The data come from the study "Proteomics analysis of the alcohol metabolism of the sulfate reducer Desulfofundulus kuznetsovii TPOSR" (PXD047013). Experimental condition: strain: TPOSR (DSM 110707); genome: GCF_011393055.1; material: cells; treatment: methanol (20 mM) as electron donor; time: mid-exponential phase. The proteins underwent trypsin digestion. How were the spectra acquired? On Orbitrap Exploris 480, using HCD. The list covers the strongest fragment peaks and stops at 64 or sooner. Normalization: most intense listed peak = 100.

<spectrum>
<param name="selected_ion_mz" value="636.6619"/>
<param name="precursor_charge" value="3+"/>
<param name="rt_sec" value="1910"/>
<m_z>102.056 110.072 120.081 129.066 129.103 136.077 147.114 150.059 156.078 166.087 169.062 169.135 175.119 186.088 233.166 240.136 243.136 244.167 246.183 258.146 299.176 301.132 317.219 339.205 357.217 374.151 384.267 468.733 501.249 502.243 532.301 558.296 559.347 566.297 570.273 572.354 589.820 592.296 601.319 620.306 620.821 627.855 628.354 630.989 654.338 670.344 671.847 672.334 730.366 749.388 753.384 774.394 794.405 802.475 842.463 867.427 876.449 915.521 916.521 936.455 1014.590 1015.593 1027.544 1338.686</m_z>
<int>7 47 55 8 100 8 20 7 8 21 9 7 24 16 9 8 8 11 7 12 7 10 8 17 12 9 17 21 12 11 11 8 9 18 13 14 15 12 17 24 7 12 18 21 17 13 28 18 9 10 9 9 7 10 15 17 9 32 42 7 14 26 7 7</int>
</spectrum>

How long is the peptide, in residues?
15 residues.

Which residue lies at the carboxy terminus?
Arginine (R)

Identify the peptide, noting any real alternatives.
#1 RVMVDEDRLLDYLDR - confident

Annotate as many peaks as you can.
  175.119 y1+
  566.297 y4+
  794.405 y6+
  532.301 y8++
  589.820 y9++
  654.338 y10++
  876.449 y14++
  601.319 b5+
  730.366 b6+
  501.249 b8++
  671.847 b11++
  753.384 b12++
  867.427 b14++
  120.081 b2-NH3++
  630.989 precursor-NH3+++
  102.056 immonium E
  136.077 immonium Y